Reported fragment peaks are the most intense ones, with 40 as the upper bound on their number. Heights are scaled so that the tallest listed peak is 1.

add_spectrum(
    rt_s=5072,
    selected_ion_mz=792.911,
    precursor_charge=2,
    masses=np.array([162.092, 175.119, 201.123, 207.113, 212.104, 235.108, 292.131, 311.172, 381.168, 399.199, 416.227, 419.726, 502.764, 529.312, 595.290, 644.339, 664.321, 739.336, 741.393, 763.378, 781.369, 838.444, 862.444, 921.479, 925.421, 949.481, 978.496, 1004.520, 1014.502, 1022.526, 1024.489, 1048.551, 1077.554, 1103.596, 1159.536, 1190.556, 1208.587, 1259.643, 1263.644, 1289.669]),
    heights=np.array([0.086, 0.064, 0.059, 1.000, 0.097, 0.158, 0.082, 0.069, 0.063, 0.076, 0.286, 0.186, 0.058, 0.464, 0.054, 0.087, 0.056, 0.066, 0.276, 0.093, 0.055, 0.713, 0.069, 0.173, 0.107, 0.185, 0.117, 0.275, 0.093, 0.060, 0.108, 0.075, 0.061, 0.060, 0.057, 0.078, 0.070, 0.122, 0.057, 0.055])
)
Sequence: [+27.9949]-VPTPNVSVVDLTC[+57.0215]R
Match probability: 0.90
Calculated monoisotopic mass: 1583.7977 Da | Explained intensity: 28% | Cleavages seen: 6 of 13 | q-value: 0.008 | Measured neutral mass: 1583.807 Da | Residues the ladder does not order: V1-T3, P4-N5, V9-C13
Identified fragments:
* 175.119 = y1
* 207.113 = b2-18
* 311.172 = int. PNV
* 763.378 = y6
* 862.444 = y7
* 949.481 = y8
* 1048.551 = y9
* 1259.643 = y11

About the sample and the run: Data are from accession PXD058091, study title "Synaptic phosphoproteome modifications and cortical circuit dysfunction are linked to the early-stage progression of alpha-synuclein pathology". Origin (species): Mus musculus. Conditions of this sample: strain: C57; material: sensorimotor cortex homogenate; treatment: monomeric alpha-synuclein (control); time: 3 months post-injection; extract: phosphopeptide enrichment (PolyMAC). The protease here was trypsin. The mass spectrometer used was Orbitrap Fusion Lumos, with HCD as the fragmentation method.